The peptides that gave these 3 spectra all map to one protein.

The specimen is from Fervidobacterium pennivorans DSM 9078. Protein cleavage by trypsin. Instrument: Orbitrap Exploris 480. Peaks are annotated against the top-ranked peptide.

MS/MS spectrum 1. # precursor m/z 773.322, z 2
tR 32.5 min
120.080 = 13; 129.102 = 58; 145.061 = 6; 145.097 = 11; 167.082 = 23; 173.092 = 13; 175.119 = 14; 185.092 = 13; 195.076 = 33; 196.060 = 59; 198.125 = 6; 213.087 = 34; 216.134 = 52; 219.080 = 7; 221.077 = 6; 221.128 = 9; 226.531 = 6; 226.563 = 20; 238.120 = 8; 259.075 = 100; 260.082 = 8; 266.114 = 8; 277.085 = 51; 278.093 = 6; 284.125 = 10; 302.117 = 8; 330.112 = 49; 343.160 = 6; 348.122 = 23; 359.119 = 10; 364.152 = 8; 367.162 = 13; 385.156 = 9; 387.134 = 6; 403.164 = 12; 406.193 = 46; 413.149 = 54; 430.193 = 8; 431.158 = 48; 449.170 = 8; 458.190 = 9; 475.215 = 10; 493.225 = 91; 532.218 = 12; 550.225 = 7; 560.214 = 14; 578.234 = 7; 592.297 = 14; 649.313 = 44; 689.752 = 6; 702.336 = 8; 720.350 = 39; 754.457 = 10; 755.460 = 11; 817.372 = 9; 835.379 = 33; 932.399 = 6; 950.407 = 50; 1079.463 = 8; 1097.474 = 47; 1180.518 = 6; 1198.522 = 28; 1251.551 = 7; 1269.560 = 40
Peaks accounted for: 221.08 -> y2 | 406.19 -> y4 | 493.23 -> y5 | 592.30 -> y6 | 649.31 -> y7 | 720.35 -> y8 | 835.38 -> y9 | 950.41 -> y10 | 1097.47 -> y11 | 1198.52 -> y12 | 1269.56 -> y13 | 277.09 -> b2 | 348.12 -> b3 | 449.17 -> b4 | 475.22 -> y5-H2O | 702.34 -> y8-H2O | 817.37 -> y9-H2O | 932.40 -> y10-H2O | 1079.46 -> y11-H2O | 1180.52 -> y12-H2O | 1251.55 -> y13-H2O | 213.09 -> b2-CH4SO | 259.08 -> b2-H2O | 284.13 -> b3-CH4SO | 330.11 -> b3-H2O | 431.16 -> b4-H2O | 145.06 -> internal GS | 145.10 -> internal AT-CO | 173.09 -> internal AT | 198.13 -> internal SK-H2O | 216.13 -> internal SK | 219.08 -> internal M(+15.99)A | 343.16 -> internal DAGV | 359.12 -> internal DDAG | 364.15 -> internal TFD | 120.08 -> imm F
Best hit: EM(+15.99)ATFDDAGVSKGSD, firm

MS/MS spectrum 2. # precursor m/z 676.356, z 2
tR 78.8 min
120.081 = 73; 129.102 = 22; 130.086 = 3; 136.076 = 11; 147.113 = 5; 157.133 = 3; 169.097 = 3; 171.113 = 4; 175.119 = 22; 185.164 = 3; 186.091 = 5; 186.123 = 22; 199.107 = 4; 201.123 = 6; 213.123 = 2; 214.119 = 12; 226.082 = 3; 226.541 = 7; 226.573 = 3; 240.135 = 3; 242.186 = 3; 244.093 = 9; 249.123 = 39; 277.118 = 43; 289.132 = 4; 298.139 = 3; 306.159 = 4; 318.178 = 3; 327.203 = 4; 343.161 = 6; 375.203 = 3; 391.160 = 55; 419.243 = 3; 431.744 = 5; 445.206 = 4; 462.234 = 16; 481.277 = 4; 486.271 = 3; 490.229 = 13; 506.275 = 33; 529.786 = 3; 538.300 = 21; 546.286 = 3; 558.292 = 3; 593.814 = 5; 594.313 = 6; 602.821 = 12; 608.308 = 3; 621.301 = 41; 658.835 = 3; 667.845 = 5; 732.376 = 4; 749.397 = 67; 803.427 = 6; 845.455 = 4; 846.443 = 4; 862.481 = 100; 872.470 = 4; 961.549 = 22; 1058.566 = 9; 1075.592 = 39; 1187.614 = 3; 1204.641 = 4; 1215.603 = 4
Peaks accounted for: 175.12 -> y1 | 306.16 -> y2 | 419.24 -> y3 | 506.28 -> y4 | 621.30 -> y5 | 749.40 -> y6 | 375.20 -> y6²⁺ | 862.48 -> y7 | 431.74 -> y7²⁺ | 961.55 -> y8 | 481.28 -> y8²⁺ | 1075.59 -> y9 | 538.30 -> y9²⁺ | 1204.64 -> y10 | 602.82 -> y10²⁺ | 277.12 -> b2 | 391.16 -> b3 | 490.23 -> b4 | 289.13 -> y2-NH3 | 732.38 -> y6-NH3 | 845.46 -> y7-NH3 | 1058.57 -> y9-NH3 | 529.79 -> y9-NH3²⁺ | 1187.61 -> y10-NH3 | 593.81 -> y10-H2O²⁺ | 594.31 -> y10-NH3²⁺ | 249.12 -> a2 | 462.23 -> a4 | 667.85 -> precursor-NH3²⁺ | 186.12 -> internal NV-CO | 201.12 -> internal SI | 214.12 -> internal NV | 226.08 -> internal EN-H2O | 242.19 -> internal LK | 244.09 -> internal EN | 327.20 -> internal NVL | 343.16 -> internal ENV | 120.08 -> imm F
Best hit: FENVLKDSIMR, firm

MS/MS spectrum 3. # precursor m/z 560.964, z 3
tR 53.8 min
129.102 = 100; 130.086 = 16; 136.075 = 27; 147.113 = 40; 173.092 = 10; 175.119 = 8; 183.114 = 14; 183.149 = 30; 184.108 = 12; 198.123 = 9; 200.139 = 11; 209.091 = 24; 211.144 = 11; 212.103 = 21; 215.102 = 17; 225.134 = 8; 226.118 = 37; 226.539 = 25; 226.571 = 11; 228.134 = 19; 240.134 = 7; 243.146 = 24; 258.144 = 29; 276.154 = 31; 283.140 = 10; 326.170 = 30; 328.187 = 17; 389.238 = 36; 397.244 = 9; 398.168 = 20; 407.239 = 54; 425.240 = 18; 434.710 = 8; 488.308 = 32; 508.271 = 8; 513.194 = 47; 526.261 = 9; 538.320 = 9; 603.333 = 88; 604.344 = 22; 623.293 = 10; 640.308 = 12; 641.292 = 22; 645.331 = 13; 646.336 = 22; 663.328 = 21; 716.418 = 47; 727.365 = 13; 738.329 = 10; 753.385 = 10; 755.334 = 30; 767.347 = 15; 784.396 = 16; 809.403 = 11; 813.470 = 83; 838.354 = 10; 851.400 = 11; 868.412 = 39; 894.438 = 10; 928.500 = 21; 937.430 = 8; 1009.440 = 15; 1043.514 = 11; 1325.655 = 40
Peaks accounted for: 147.11 -> y1 | 276.15 -> y2 | 389.24 -> y3 | 488.31 -> y4 | 603.33 -> y5 | 716.42 -> y6 | 813.47 -> y7 | 407.24 -> y7²⁺ | 928.50 -> y8 | 1043.51 -> y9 | 1325.66 -> y12 | 663.33 -> y12²⁺ | 784.40 -> y14²⁺ | 228.13 -> b2 | 753.39 -> b7 | 868.41 -> b8 | 434.71 -> b8²⁺ | 129.10 -> y1-H2O | 130.09 -> y1-NH3 | 258.14 -> y2-H2O | 200.14 -> a2 | 183.15 -> internal PI-CO | 184.11 -> internal PN-CO | 211.14 -> internal PI | 212.10 -> internal PN | 215.10 -> internal DV | 243.15 -> internal NK | 283.14 -> internal PNA | 326.17 -> internal DPI | 328.19 -> internal IDV | 398.17 -> internal PNAD | 425.24 -> internal PIDV | 513.19 -> internal PNADD | 538.32 -> internal PIDVL
Best hit: INKPNADDPIDVLEK, firm

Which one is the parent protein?
Nicotinate-nucleotide--dimethylbenzimidazole phosphoribosyltransferase (cobT, H9UE14).

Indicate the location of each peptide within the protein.
FENVLKDSIMR (6-16), INKPNADDPIDVLEK (217-231), EMATFDDAGVSKGSD (331-345).

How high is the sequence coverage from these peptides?
41 of 347 residues; coverage 12%.